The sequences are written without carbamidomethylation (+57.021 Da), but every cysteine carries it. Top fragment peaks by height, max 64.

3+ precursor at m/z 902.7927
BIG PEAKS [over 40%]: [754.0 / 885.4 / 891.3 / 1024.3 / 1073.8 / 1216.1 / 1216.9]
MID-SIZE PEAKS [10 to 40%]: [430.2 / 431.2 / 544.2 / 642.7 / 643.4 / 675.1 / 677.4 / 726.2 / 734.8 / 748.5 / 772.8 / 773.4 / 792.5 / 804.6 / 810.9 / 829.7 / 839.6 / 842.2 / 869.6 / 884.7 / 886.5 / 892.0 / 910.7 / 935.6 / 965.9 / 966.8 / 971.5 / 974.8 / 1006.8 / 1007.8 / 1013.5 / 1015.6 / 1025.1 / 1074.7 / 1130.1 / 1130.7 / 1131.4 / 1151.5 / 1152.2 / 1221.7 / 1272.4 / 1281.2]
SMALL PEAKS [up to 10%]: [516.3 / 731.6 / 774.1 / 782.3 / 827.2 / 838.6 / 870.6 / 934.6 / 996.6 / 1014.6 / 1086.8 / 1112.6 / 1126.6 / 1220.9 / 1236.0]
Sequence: QFGDIVVQHVDQLTLQHACEQLK
Certainty: confident
Protein match: 3-dehydroquinate synthase (aroB, A6QH16)
Residues: 328-350
Taxon: Staphylococcus aureus
Precursor neutral mass: 2705.356 Da
Stretches of unproven order: Q1-F2, G3-D4, Q12-T14, C19-K23
Identified fragments: b4-H2O = 430.2, b4-NH3 = 431.2, y5 = 677.4, y12^2 = 734.8, y6 = 748.5, y19^3 = 754.0, y13^2 = 792.5, y14^2 = 842.2, y7 = 885.4, y7+i = 886.5, y15^2 = 910.7, y16^2 = 974.8, y8-NH3 or a9 = 996.6, y8 = 1013.5, y8+i = 1014.6, y17^2 = 1024.3, y18^2 = 1073.8, y9 = 1126.6, y19^2 = 1130.1, y21^2 = 1216.1

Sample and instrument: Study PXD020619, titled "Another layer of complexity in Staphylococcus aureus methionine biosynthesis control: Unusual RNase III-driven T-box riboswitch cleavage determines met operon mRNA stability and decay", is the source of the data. The sample was taken from Staphylococcus aureus subsp. aureus str. Newman. Experimental condition: strain: Newman; material: cells; medium: chemically defined medium without methionine; treatment: methionine addition after methionine deprivation; dose: 10 mM methionine; time: 240 min after methionine addition; method: Orbitrap Elite, label-free. Proteins were subjected to digestion with trypsin. How were the ions fragmented? By CID. Fragment tolerance: 0.5 m/z.